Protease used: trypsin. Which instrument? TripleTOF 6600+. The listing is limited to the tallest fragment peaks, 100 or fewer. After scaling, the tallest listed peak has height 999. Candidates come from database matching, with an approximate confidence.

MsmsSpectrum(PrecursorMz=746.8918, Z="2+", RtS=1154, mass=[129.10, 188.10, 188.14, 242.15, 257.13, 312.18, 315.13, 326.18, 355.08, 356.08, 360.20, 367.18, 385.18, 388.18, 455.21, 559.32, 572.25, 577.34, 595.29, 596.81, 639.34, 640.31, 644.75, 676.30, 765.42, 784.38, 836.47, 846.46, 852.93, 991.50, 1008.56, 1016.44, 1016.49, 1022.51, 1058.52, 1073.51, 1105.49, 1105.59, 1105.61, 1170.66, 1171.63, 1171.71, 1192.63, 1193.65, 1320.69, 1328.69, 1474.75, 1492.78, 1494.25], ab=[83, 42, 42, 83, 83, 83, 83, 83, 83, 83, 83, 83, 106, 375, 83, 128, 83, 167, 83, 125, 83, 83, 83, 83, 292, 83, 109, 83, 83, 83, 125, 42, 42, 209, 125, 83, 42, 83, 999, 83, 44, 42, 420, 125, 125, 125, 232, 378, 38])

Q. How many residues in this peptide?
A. 15 amino acid residues.

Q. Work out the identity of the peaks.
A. y5 at 577.34 | y7 +ST at 765.42 | y8 +A at 836.47 | y11 +PTA at 1105.61 | y12 +S at 1192.63 | y13 +Q at 1320.69 | b4 at 388.18 | b12 at 1058.52 | prec at 1492.78

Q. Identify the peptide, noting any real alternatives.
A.
1) TAQSPTAASTAAIFR (confidence 99%)

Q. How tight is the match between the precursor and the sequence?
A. Using the theoretical m/z of 746.8914, one obtains an error of +0.6 ppm.

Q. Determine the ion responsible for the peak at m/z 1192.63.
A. That's y12 at m/z 1192.63, in other words the last 12 residues (SPTAASTAAIFR), charge 1+.

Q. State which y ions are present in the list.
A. y5, y7, y8, y11, y12 and y13.

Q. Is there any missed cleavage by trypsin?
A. Count: 0.